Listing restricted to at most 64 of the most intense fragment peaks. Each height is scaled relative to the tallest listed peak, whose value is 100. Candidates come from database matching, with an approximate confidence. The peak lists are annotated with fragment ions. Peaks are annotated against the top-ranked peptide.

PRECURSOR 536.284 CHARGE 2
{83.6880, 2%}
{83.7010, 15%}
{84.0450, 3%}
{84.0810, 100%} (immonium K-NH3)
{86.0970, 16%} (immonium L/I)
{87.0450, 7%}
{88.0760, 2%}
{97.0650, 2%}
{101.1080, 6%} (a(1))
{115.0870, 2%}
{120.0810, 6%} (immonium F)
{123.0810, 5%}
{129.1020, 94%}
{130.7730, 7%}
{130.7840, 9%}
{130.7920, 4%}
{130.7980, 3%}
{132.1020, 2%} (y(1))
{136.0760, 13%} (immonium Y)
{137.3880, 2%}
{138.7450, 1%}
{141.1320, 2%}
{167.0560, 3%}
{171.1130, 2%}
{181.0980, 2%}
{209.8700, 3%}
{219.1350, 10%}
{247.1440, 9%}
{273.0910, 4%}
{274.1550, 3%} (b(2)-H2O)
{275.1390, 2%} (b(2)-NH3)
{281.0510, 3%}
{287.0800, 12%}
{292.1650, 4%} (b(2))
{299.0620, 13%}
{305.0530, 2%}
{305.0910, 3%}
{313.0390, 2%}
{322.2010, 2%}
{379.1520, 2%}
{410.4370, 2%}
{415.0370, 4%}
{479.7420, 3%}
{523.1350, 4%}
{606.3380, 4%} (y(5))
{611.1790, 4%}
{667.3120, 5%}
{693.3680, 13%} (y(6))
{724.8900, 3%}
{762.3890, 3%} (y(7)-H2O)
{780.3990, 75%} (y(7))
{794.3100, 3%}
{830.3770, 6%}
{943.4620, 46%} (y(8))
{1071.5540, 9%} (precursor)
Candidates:
* KYSSGFRNI: very high
Modified residues: none | Calculated monoisotopic mass: 1070.5509 Da | Matched intensity: 53% | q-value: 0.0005 | Source protein: Serine-protein kinase ATM (ATM, Q13315) | Protein positions: 331-339 | Order taken from the database: G5-N8

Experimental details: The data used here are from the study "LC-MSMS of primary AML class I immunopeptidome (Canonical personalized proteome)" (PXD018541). The sample analysed here came from Homo sapiens. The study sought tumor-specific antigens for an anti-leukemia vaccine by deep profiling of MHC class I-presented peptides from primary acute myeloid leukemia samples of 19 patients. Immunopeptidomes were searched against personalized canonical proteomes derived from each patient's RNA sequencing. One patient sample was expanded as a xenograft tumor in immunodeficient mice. Conditions of this sample: material: leukemic blasts; clinical group: acute myeloid leukemia; extract: MHC class I peptides. Measurement was carried out with no protease digestion. Which instrument? Q Exactive HF.